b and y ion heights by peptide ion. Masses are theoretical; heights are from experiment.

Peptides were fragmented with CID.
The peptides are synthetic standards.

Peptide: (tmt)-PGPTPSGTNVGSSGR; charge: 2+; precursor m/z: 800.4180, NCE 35
232.140,2% <y2>
319.172,5% <y3>
327.223,2% <b1>
384.244,50% <b2>
389.196,3% <y8(2+)>
406.204,4% <y4>
463.226,15% <y5>
481.297,4% <b3>
509.749,3% <y11(2+)>
560.273,4% <y12(2+)>
562.294,13% <y6>
582.345,93% <b4>
608.799,2% <y13(2+)>
637.310,2% <y14(2+)>
676.337,10% <y7>
679.398,2% <b5>
766.430,18% <b6>
777.385,23% <y8>
823.451,6% <b7>
834.406,17% <y9>
921.438,6% <y10>
924.499,14% <b8>
1018.491,100% <y11>
1038.542,30% <b9>
1119.539,10% <y12>
1137.610,42% <b10>
1194.632,15% <b11>
1216.592,79% <y13>
1273.613,34% <y14>
1281.664,11% <b12>
1368.696,5% <b13>
1425.717,24% <b14>

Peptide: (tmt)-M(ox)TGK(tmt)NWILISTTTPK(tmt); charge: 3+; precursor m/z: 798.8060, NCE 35
376.276,20% <y1>
377.206,4% <b1>
446.770,1% <b4(2+)>
473.328,97% <y2>
503.791,5% <b5(2+)>
535.275,2% <b3>
574.376,29% <y3>
596.831,21% <b6(2+)>
601.882,1% <y9(2+)>
653.373,55% <b7(2+)>
675.424,37% <y4>
694.921,2% <y10(2+)>
709.915,100% <b8(2+)>
766.457,85% <b9(2+)>
776.472,39% <y5>
809.973,30% <b10(2+)>
860.497,24% <b11(2+)>
863.504,72% <y6>
911.021,32% <b12(2+)>
930.572,10% <y12(2+)>
959.082,6% <y13(2+)>
961.545,54% <b13(2+)>
976.588,34% <y7>
1006.576,2% <b5>
1009.606,10% <y14(2+)>
1089.672,31% <y8>
1202.756,5% <y9>
1305.739,2% <b7>
1418.823,2% <b8>

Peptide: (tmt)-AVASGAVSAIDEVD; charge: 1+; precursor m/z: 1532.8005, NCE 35
471.313,8% <b3>
558.345,10% <b4>
615.366,23% <b5>
686.403,51% <b6>
785.472,61% <b7>
872.504,40% <b8>
943.541,29% <b9>
1056.625,53% <b10>
1171.652,100% <b11>
1300.695,88% <b12>
1399.763,97% <b13>

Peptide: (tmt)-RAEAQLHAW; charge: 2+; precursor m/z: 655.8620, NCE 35
276.134,1% <y2>
386.271,2% <b1>
393.227,5% <b5(2+)>
413.193,5% <y3>
449.769,12% <b6(2+)>
457.308,1% <b2>
518.298,100% <b7(2+)>
526.277,2% <y4>
553.817,77% <b8(2+)>
586.351,5% <b3>
725.373,3% <y6>
785.447,8% <b5>
898.531,25% <b6>
925.453,1% <y8>
1035.590,4% <b7>

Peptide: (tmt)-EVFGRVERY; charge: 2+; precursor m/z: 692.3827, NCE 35
338.182,6% <y2>
359.213,5% <b1>
409.740,2% <b5(2+)>
458.281,5% <b2>
459.274,2% <b6(2+)>
463.746,15% <y7(2+)>
513.280,9% <y8(2+)>
523.795,12% <b7(2+)>
566.293,2% <y4>
601.846,100% <b8(2+)>
605.350,4% <b3>
662.371,11% <b4>
818.472,2% <b5>
926.484,5% <y7>
1025.553,3% <y8>
1046.583,13% <b7>

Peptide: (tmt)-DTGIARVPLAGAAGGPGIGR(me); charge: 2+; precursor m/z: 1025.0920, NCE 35
359.240,1% <y3>
570.336,1% <y6>
616.350,2% <b4>
687.387,1% <b5>
769.432,1% <y9>
802.473,2% <y18(2+)>
826.453,3% <y10>
843.489,5% <b6>
845.976,100% <b17(2+)>
897.490,2% <y11>
902.518,5% <b18(2+)>
931.028,3% <b19(2+)>
942.557,1% <b7>
1107.627,8% <y13>
1206.695,5% <y14>
1479.848,1% <b14>
1536.870,2% <b15>

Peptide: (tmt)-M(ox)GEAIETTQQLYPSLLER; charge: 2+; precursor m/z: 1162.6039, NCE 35
714.414,100% <y6>
877.478,50% <y7>
990.562,17% <y8>
1118.620,17% <y9>
1347.727,17% <y11>
1447.730,17% <b11>
1448.774,50% <y12>
1577.817,33% <y13>
1610.793,50% <b12>
1761.938,33% <y15>

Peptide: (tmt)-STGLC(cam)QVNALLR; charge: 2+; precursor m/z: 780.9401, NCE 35
288.203,9% <y2>
317.202,32% <b1>
401.287,11% <y3>
418.250,23% <b2>
472.324,16% <y4>
475.271,50% <b3>
487.266,2% <y8(2+)>
572.319,14% <y10(2+)>
586.367,39% <y5>
588.355,93% <b4>
685.436,36% <y6>
748.386,61% <b5>
813.494,39% <y7>
876.445,98% <b6>
973.525,100% <y8>
975.513,68% <b7>
1086.609,27% <y9>
1089.556,48% <b8>
1143.630,91% <y10>
1160.593,61% <b9>
1244.678,91% <y11>
1273.677,55% <b10>
1386.761,57% <b11>